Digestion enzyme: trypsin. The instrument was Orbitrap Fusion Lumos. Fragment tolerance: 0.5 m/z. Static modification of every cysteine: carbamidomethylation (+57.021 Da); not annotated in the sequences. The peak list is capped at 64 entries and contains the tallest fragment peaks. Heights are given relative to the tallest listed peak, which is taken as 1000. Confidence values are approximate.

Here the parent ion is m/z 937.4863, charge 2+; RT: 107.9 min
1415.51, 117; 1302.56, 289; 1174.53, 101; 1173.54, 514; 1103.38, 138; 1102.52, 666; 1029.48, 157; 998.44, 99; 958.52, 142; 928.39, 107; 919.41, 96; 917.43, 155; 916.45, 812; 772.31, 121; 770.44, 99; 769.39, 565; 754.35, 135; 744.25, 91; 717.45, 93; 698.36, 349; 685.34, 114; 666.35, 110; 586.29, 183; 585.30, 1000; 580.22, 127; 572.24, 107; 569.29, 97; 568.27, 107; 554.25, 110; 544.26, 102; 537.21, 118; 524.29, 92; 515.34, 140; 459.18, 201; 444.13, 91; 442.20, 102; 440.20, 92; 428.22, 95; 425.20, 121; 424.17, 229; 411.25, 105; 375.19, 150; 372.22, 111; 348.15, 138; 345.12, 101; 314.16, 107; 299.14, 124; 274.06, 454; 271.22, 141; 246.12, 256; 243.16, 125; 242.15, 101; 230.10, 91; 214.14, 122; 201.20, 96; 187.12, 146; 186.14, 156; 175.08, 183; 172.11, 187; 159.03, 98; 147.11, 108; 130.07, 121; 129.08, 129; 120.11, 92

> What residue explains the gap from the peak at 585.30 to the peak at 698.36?
Spacing 113.06 -> leucine or isoleucine (L/I), residue mass 113.08.

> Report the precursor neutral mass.
The calculation (m/z − 1.00728) × 2 returns 1872.958 Da.

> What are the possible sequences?
SWGQLEAWFALPIAER
Reliability: confident, 99%

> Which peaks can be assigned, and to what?
  585.30 y5
  916.45 y8
  1102.52 y9
  769.39 y7
  1173.54 y10
  274.06 b2
  698.36 y6
  1302.56 y11
  246.12 a2
  459.18 b4
  586.29 y5 isotope
  175.08 y1
  917.43 y8 isotope
  375.19 y3
  958.52 b8
  1103.38 y9 isotope
  754.35 b7-H2O
  772.31 b7
  554.25 b5-H2O
  568.27 y5-NH3
  572.24 b5
  928.39 prec-H2O++
  544.26 a5
  442.20 b4-NH3
  1174.53 y10 isotope
  770.44 y7 isotope
  159.03 imm W
  120.11 imm F
  744.25 a7

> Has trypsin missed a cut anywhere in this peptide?
It has none.